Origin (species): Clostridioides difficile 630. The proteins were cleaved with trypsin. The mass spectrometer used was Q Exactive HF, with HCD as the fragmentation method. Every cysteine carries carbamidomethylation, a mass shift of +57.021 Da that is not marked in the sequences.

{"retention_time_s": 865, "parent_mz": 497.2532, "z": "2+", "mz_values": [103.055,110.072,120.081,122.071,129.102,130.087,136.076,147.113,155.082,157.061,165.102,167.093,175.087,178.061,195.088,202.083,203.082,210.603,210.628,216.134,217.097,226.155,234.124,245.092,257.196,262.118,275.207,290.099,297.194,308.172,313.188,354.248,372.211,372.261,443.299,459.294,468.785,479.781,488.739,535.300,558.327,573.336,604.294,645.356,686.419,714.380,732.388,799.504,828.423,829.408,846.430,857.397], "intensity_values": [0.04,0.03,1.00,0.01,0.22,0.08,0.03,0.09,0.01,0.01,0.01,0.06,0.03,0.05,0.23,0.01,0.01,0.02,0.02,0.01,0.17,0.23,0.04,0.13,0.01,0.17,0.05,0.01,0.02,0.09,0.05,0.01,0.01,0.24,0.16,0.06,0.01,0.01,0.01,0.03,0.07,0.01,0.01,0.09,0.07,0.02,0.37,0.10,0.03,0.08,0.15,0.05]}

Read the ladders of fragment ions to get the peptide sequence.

Given a precursor m/z of 497.2532 and a charge of 2+, the neutral mass equals 992.492 Da.

Beginning at water plus a proton (19.018), read the y ions from the C-terminus:
y1 147.113: +128.095 = K
y2 275.207: +128.094 = K
y3 372.261: +97.054 = P
y4 443.299: +71.038 = A
y5 558.327: +115.028 = D
y6 645.356: +87.029 = S
y7 732.388: +87.032 = S
y8 846.430: +114.042 = N
What is left from the last y ion to MH+: 147.07 = F

The matched sequence, FNSSDAPKK, has a theoretical mass of 992.493 Da.

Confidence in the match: 99%
Peak annotations: 120.081 (imm(F)), 129.102 (y1-H2O+), 130.087 (y1-NH3+), 147.113 (y1+), 202.083 (internal NS), 226.155 (internal PK), 234.124 (a2+), 245.092 (b2-NH3+), 257.196 (y2-H2O+), 262.118 (b2+), 275.207 (y2+), 290.099 (internal SSD), 297.194 (internal APK), 354.248 (y3-H2O+), 372.261 (y3+), 443.299 (y4+), 488.739 (p-NH3++), 558.327 (y5+), 645.356 (y6+), 714.380 (y7-H2O+), 732.388 (y7+), 828.423 (y8-H2O+), 829.408 (y8-NH3+), 846.430 (y8+)